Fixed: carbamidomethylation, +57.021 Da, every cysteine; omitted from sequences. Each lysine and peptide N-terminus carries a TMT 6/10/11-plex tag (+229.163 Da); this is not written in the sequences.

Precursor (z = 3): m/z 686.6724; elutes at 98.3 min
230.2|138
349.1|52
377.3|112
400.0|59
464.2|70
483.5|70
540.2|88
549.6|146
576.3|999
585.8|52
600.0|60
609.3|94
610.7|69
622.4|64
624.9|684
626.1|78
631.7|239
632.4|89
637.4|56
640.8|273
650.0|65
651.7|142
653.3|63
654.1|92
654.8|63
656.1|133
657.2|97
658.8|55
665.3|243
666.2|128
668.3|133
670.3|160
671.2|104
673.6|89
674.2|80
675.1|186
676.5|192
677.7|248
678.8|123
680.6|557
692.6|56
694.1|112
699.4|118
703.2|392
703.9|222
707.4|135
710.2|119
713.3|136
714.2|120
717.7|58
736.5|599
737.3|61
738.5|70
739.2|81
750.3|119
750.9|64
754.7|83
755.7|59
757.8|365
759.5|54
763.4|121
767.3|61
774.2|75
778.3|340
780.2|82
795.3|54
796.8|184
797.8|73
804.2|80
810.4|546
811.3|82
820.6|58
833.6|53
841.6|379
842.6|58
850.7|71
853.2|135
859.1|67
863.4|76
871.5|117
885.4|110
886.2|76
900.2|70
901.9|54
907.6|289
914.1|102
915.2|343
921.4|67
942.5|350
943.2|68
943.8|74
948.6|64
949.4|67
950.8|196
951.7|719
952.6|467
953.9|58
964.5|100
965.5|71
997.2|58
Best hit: FSWGAEGQRPGFGYGGR 0.99
PTMs: only the fixed ones
Elemental formula: C91[13C]4H133N26[15N]O25
Theoretical neutral mass: 2057.0070 Da
Mass error: -5.7 ppm
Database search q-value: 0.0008
From protein: Myelin basic protein (MBP, P02686)
Location: 248-264
Protein's organism: Homo sapiens
Observed mass: 2056.995 Da
Labelled peaks: b1 at 377.3; b2 at 464.2; y11²⁺ at 576.3; a3 at 622.4; b9²⁺ at 624.9; y12²⁺ at 640.8; b10²⁺ at 673.6; y13²⁺ at 676.5; b4 at 707.4; y7 at 713.3; b5 at 778.3; b13²⁺ at 804.2; y8 at 810.4; y8 isotope at 811.3; y16²⁺ at 841.6; b14²⁺ at 885.4; b6 at 907.6; b15²⁺ at 914.1; b16²⁺ at 942.5; b7 at 964.5; b7 isotope at 965.5

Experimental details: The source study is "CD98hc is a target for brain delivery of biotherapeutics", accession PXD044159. Taxon: Homo sapiens. enzyme=trypsin. Fragment spectra were generated by CID and measured on Orbitrap Fusion. MS2 resolution: low (0.5 m/z tolerance).